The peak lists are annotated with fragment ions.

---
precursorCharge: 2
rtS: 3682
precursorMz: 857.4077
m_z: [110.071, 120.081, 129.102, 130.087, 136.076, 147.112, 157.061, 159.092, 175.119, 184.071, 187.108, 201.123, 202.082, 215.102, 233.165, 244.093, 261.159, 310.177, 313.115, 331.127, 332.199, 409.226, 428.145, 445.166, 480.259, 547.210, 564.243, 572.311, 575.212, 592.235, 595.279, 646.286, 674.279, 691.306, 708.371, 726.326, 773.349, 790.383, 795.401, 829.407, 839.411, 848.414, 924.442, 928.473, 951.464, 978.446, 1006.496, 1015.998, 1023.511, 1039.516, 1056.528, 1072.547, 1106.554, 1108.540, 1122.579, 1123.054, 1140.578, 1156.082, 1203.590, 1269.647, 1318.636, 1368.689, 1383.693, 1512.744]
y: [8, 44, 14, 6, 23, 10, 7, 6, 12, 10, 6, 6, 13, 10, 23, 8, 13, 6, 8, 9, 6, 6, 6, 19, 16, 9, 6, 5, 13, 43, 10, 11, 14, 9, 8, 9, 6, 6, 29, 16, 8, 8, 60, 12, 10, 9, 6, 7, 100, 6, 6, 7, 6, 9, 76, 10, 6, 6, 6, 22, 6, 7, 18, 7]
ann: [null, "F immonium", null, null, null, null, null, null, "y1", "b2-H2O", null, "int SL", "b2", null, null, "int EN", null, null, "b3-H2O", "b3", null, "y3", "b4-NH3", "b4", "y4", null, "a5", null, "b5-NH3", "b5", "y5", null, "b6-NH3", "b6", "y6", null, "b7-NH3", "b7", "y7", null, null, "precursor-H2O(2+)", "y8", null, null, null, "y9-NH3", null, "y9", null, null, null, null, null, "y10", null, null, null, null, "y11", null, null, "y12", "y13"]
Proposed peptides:
1. (cam)-GSENFVVESLDASFR (50%)

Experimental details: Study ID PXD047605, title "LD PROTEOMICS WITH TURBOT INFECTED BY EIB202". The sample was taken from Scophthalmus maximus. Sample details: material: liver lipid droplets; time: 48 hours post-injection; treatment: PBS injection (control). The enzyme used for digestion was trypsin. The mass spectrometer used was Q Exactive HF, with HCD as the fragmentation method.